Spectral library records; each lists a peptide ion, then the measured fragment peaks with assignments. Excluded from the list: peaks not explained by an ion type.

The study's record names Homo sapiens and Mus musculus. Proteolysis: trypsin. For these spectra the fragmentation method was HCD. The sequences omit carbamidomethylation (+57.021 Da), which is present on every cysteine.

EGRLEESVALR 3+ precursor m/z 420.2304
"175.12","67" [y1+]
"288.20","23" [y2+]
"325.16","15" [b3-H2O+]
"359.24","100" [y3+]
"438.25","25" [b4-H2O+]
"458.31","32" [y4+]
"545.34","35" [y5+]
"567.29","32" [b5-H2O+]
"585.30","14" [b5+]
"674.39","14" [y6+]
"696.32","16" [b6-H2O+]
"714.34","14" [b6+]
"783.36","32" [b7-H2O+]
"801.37","17" [b7+]
Confidence: 0.99

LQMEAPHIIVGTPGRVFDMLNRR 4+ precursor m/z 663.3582
"110.07","16" [immonium H]
"120.08","20" [immonium F]
"175.12","49" [y1+]
"225.12","22" [b2-NH3+]
"235.12","27" [internal PH]
"242.15","75" [b2+]
"345.20","30" [y5++]
"661.04","23" [y17+++]
"693.39","83" [y18+++]
"717.06","28" [y19+++]
"759.90","24" [y13++]
"760.08","24" [y20+++]
"803.76","100" [y21+++]
"809.44","27" [y14++]
"856.97","17" [y15-H2O++]
"857.47","23" [y15-NH3++]
"865.98","55" [y15++]
"922.52","35" [y16++]
"1039.58","12" [y18++]
Confidence: 0.99